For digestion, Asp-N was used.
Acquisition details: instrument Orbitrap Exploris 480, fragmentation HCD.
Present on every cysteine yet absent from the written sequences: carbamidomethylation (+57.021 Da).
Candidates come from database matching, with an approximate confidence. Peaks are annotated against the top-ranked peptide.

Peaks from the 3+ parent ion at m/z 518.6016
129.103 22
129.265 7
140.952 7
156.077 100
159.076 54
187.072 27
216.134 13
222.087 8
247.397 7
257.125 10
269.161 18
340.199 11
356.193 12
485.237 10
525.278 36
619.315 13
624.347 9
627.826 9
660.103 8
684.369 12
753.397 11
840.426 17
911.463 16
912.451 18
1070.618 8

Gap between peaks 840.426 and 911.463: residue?
Gap: 71.037 | Match: alanine (A) | Residue mass: 71.037

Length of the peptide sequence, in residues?
Length: 15 residues.

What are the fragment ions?
y1 156.077, a2 159.076, b2 187.072, internal-SK 216.134, internal-GQA 257.125, y2 269.161, y3 340.199, internal-VGQA 356.193, y5 525.278, y12-NH3^2+ 619.315, y6 624.347, y12^2+ 627.826, y13^2+ 684.369, y7 753.397, y8 840.426, y9 911.463, b9-H2O 912.451

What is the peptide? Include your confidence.
DAIQSKASEVGQAIH
Certainty: 99%